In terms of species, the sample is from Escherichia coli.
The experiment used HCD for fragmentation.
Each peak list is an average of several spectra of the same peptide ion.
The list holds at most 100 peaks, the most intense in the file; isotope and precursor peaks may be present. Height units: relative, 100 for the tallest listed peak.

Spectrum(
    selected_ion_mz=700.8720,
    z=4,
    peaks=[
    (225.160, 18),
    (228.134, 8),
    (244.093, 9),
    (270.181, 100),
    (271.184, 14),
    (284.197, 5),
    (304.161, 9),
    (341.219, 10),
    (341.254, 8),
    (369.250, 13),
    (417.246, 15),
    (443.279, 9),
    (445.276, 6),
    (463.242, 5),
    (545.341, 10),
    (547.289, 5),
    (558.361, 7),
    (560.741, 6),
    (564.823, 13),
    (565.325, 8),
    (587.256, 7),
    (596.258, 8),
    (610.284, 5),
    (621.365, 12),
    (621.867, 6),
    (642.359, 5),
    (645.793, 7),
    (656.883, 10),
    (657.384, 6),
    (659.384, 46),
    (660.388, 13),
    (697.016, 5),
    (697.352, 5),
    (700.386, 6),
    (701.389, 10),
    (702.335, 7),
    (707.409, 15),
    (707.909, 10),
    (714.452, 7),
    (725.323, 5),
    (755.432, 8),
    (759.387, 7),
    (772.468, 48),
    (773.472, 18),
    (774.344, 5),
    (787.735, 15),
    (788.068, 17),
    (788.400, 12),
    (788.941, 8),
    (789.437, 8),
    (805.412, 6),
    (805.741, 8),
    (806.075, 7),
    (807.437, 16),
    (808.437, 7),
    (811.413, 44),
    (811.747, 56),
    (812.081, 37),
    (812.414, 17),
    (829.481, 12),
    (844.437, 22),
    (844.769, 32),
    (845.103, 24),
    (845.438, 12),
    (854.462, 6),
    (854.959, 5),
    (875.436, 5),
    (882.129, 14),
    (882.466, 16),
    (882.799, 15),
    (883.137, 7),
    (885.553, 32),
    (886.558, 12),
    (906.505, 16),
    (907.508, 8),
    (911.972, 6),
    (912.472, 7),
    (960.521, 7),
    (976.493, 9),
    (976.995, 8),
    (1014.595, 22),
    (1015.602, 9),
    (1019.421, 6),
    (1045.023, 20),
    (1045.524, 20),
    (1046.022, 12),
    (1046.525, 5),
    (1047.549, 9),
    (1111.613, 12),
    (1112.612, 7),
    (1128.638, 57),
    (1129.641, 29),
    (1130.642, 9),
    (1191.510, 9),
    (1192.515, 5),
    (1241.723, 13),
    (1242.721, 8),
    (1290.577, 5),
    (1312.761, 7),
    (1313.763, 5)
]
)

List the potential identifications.
1. GVLVASGKHEDMYTAINELINKLER [0.99]

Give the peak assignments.
y2 = 304.161, y3 = 417.246, y4 = 545.341, y5 = 659.384, y6 = 772.468, y7 = 885.553, y7^2+ = 443.279, y8 = 1014.595, y9 = 1128.638, y9^2+ = 564.823, y10 = 1241.723, y10^2+ = 621.365, y11 = 1312.761, y11^2+ = 656.883, y12^2+ = 707.409, y13^2+ = 788.941, y14^2+ = 854.462, y15^2+ = 911.972, y16^2+ = 976.493, y17^2+ = 1045.023, y17^3+ = 697.016, y20^3+ = 787.735, y21^3+ = 811.413, y22^3+ = 844.437, y23^3+ = 882.129, b3 = 270.181, b4 = 369.250, b11^2+ = 547.289, y5-17 = 642.359, y9-17 = 1111.613, b10-18 = 960.521, a4 = 341.254, int. IN = 228.134, int. NE = 244.093, int. LVA = 284.197, int. LIN = 341.219, b3 iso1 = 271.184, y9^2+ iso1 = 565.325, y10^2+ iso1 = 621.867, y11^2+ iso1 = 657.384, y5 iso1 = 660.388, y17^3+ iso1 = 697.352, y12^2+ iso1 = 707.909, y6 iso1 = 773.472, y20^3+ iso1 = 788.068, y20^3+ iso2 = 788.400, y13^2+ iso1 = 789.437, y21^3+ iso1 = 811.747, y21^3+ iso2 = 812.081, y21^3+ iso3 = 812.414, y22^3+ iso1 = 844.769, y22^3+ iso2 = 845.103, y22^3+ iso3 = 845.438, y14^2+ iso1 = 854.959, y23^3+ iso1 = 882.466, y23^3+ iso2 = 882.799, y23^3+ iso3 = 883.137, y7 iso1 = 886.558, y15^2+ iso1 = 912.472, y16^2+ iso1 = 976.995, y8 iso1 = 1015.602, y17^2+ iso1 = 1045.524, y17^2+ iso2 = 1046.022, y17^2+ iso3 = 1046.525, y9-17 iso1 = 1112.612, y9 iso1 = 1129.641, y9 iso2 = 1130.642, y10 iso1 = 1242.721, y11 iso1 = 1313.763

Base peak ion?
m/z 270.181 is b3: the first 3 residues (GVL), charge 1+.

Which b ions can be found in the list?
b3, b4 and b11.

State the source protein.
Ribosome-associated inhibitor A (raiA, P0AD49), residues 59 to 83.

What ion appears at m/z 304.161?
Ion: y2. m/z: 304.161. Corresponds to the last 2 residues (ER), charge 1+.